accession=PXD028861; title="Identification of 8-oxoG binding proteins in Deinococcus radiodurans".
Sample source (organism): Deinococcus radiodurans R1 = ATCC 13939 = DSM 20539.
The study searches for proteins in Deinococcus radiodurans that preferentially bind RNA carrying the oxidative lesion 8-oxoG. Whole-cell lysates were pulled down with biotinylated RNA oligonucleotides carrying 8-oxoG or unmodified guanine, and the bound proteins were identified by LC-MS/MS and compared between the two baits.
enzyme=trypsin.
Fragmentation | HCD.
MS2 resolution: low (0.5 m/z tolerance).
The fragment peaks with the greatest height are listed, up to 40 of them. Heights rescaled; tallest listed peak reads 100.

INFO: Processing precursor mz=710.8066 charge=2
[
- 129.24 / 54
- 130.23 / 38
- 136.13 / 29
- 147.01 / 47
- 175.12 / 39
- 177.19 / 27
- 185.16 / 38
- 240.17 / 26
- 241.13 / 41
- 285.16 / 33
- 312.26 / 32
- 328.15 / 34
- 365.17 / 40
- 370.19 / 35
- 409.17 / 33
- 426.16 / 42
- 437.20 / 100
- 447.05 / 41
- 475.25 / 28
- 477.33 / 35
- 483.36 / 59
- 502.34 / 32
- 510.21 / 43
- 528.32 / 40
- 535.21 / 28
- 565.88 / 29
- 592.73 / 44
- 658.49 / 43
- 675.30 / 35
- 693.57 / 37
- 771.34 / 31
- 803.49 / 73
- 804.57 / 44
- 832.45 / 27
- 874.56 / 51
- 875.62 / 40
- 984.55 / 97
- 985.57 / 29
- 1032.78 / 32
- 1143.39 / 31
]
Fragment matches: 147.01 -> y1, 365.17 -> y3, 984.55 -> y8, 437.20 -> b4, 1143.39 -> b10, 136.13 -> imm. Y, 985.57 -> y8 iso1
Sequences that fit:
1. GLEHPDDYESMK (90%)
PTMs: none
Elemental formula: C60H89N15O23S
Calculated monoisotopic mass: 1419.5976 Da
Precursor error: +0.7 ppm
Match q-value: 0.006
Protein match: UvrABC system protein C (uvrC, Q9RUN0)
Organism: Deinococcus radiodurans
Order not fixed by the main ion series: G1-H4, P5-E9